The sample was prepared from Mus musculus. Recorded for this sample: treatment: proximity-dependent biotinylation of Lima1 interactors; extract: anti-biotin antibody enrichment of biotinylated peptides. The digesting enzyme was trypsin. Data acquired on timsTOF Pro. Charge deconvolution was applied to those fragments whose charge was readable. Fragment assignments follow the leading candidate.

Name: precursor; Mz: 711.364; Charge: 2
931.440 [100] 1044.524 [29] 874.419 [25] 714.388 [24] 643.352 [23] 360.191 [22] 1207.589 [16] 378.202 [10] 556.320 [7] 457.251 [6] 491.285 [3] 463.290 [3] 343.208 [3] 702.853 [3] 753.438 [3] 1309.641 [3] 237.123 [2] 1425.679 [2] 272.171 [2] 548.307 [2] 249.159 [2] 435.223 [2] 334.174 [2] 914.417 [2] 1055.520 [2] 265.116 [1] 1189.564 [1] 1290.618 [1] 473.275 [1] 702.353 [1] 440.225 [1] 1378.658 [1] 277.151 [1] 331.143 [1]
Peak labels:
| m/z | ion |
|---|---|
| 272.171 | y2 |
| 343.208 | y3 |
| 457.251 | y4 |
| 556.320 | y5 |
| 643.352 | y6 |
| 714.388 | y7 |
| 874.419 | y8 |
| 931.440 | y9 |
| 1044.524 | y10 |
| 1207.589 | y11 |
| 378.202 | b3 |
| 491.285 | b4 |
| 548.307 | b5 |
| 440.225 | y4-NH3 |
| 914.417 | y9-NH3 |
| 1290.618 | y12-H2O |
| 360.191 | b3-H2O |
| 473.275 | b4-H2O |
| 463.290 | a4 |
| 702.353 | p-H2O^2+ |
| 702.853 | p-NH3^2+ |
| 237.123 | TY-CO internal |
| 265.116 | TY internal |
| 331.143 | LGC(cam) internal |
| 334.174 | YLG internal |
| 435.223 | TYLG internal |
Plausible peptides:
1) LTYLGC(cam)ASVNAPR (prob. 99%)
Modifications: carbamidomethylation on C6; Chemical formula: C61H100N18O19S; Theoretical neutral mass: 1420.7133 Da; Matched intensity: 95%; Protein: Rab GTPase-activating protein 1 (Rabgap1, A2AWA9); Residues: 145-157; Order taken from the database: L1-T2, P12-R13